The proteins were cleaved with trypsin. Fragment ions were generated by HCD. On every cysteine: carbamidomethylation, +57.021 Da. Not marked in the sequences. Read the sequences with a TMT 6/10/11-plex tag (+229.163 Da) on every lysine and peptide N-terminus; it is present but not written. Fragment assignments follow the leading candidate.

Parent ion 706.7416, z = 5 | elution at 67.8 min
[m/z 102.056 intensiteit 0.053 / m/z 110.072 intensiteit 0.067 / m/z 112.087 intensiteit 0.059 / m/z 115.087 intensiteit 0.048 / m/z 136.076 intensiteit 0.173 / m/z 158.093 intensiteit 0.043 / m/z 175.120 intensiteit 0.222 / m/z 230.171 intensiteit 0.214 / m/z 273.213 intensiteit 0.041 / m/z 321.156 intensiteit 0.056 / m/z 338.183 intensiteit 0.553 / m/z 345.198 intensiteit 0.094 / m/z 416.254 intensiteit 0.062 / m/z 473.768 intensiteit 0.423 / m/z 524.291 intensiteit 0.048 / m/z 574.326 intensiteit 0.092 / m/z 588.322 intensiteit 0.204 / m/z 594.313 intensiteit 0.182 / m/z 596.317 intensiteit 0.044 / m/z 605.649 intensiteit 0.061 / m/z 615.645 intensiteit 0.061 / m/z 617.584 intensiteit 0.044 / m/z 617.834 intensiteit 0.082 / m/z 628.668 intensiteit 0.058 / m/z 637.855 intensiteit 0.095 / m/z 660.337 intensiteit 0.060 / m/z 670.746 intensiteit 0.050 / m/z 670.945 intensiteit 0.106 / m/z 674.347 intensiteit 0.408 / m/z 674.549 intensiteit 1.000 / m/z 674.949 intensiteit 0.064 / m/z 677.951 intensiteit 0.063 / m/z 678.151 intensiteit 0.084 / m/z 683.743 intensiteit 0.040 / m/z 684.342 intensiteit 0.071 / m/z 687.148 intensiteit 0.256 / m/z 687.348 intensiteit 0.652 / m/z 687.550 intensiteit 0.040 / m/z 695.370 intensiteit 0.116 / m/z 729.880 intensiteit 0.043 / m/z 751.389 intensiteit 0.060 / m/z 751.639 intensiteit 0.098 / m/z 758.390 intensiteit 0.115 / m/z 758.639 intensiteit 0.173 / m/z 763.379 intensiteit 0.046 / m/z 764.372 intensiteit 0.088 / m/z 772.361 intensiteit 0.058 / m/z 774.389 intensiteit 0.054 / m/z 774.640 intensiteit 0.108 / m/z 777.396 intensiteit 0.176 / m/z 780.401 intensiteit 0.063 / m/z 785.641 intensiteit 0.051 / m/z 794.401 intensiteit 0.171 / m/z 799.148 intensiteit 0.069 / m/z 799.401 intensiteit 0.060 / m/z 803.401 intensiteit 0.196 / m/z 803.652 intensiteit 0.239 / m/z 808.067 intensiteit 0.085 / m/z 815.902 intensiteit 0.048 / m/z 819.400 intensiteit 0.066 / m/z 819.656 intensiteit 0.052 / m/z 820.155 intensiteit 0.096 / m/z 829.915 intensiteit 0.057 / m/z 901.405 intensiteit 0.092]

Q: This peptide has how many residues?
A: The peptide has 23 residues.

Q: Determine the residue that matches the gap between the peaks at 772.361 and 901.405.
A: The peaks are 129.044 apart, matching glutamate (E) with residue mass 129.043.

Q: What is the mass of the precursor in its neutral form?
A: Mass (neutral) 3528.672 Da, computed as (m/z − 1.00728) × 5.

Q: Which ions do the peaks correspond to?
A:
- y1, 175.120
- y2, 338.183
- y6, 772.361
- y7, 901.405
- y9++, 687.348
- y13+++, 615.645
- b1, 345.198
- b3++, 416.254
- b4++, 473.768
- b5++, 524.291
- b6++, 588.322
- b7++, 637.855
- b8++, 695.370
- y1-NH3, 158.093
- y2-NH3, 321.156
- b9-H3PO4++, 729.880
- b10-H3PO4++, 794.401
- b11-H3PO4++, 829.915
- precursor-H3PO4^5, 687.148
- imm. E, 102.056
- imm. R-NH3, 112.087
- imm. Y, 136.076
- tag ion, 230.171

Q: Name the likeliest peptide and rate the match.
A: DKEDTQVDS[Phospho]EARPM[Oxidation]KDETFGEYR (0.98)

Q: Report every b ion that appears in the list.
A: b1, b3, b4, b5, b6, b7 and b8.

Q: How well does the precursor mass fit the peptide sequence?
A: Compared with the calculated m/z (706.7410), the error amounts to +0.8 ppm.

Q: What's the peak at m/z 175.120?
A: You are looking at y1 at m/z 175.120, which corresponds to the last residue (R), charge 1+.